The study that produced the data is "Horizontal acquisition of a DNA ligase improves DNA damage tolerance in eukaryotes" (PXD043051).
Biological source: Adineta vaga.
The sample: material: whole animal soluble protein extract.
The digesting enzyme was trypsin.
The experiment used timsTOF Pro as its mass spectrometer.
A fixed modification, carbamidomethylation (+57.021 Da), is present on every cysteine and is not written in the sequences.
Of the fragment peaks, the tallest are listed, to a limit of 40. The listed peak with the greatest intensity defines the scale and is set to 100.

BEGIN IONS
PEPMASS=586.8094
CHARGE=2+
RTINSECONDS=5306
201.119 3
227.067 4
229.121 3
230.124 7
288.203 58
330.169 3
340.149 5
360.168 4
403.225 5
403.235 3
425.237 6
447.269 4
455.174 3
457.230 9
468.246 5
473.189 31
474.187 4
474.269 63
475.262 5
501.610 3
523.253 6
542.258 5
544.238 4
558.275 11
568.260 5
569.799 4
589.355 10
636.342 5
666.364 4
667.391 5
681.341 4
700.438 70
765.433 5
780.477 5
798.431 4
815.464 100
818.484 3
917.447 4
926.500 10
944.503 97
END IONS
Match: DLEDLLADIR, likely; else DLEDLIADIR, long shot
These differ only by I and L, which have the same mass.
Measured neutral mass: 1171.604 Da
Annotation under the best match:
ion	m/z
y2	288.203
y3	403.225
y4	474.269
y6	700.438
y7	815.464
y8	944.503
b2	229.121
b4	473.189
y7-NH3	798.431
y8-H2O	926.500
b3-H2O	340.149
b4-H2O	455.174
b5-H2O	568.260
b6-H2O	681.341
a3	330.169